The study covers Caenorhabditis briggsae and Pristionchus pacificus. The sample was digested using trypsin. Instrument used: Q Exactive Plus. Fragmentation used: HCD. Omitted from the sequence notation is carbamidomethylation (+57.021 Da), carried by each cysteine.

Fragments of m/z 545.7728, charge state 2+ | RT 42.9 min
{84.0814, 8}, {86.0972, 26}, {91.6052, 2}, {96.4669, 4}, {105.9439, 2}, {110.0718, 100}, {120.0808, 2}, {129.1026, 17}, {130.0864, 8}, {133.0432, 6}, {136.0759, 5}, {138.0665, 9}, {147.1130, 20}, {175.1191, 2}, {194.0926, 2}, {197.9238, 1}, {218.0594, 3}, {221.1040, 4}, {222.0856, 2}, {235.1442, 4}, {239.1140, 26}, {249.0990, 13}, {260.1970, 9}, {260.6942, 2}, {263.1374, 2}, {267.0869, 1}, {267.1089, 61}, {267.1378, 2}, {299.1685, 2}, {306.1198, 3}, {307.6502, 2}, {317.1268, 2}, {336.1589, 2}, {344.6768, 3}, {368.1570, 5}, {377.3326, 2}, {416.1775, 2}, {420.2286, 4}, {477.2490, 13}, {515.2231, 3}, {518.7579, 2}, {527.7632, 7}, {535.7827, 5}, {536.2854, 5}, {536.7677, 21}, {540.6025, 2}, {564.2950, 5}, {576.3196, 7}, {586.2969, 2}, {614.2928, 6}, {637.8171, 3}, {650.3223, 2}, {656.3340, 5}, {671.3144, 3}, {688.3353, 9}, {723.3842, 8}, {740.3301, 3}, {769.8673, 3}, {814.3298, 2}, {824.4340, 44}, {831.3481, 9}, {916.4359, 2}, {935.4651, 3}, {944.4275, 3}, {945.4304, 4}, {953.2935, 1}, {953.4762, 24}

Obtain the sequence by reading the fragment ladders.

A neutral mass of 1089.531 Da follows from the precursor at m/z 545.7728 with charge 2+.

The y-ion series, read from the C-terminus, with a start of 19.018 (water plus a proton):
y1 147.1130: +128.0952 = K
y2 260.1970: +113.0840 = L/I
y3 420.2286: +160.0316 = C(+57.02)
y4 477.2490: +57.0204 = G
y5 576.3196: +99.0706 = V
y6 723.3842: +147.0646 = F
y7 824.4340: +101.0498 = T
y8 953.4762: +129.0422 = E
Remainder from the last y ion to MH+: 137.06 = H

We read the b series from the N-terminus, starting from a proton (1.007):
b2 267.1089: +266.1016 = a gap (could be E + H, in either order)
b3 368.1570: +101.0481 = T
b4 515.2231: +147.0661 = F
b5 614.2928: +99.0697 = V
b6 671.3144: +57.0216 = G
b7 831.3481: +160.0337 = C(+57.02)
b8 944.4275: +113.0794 = L/I
Last b ion to whole peptide (MH+, less water): 128.10 = K

Answer: the peptide is HETFVGCLK, with calculated mass 1089.528 Da. The mass differences alone cannot distinguish L from I.

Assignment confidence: 0.99
Peak identities:
y1 147.1130
y2 260.1970
y3 420.2286
y4 477.2490
y5 576.3196
y6 723.3842
y7 824.4340
y8 953.4762
b2 267.1089
b3 368.1570
b4 515.2231
b5 614.2928
b5 2+ 307.6502
b6 671.3144
b6 2+ 336.1589
b7 831.3481
b7 2+ 416.1775
b8 944.4275
y1-H2O 129.1026
y1-NH3 130.0864
y8-H2O 935.4651
b2-H2O 249.0990
a2 239.1140
a5 586.2969
a8 916.4359
precursor-H2O 2+ 536.7677
int GC 218.0594
int VGC 317.1268
imm(K-NH3) 84.0814
imm(L/I) 86.0972
imm(H) 110.0718
imm(F) 120.0808
imm(C(cam)) 133.0432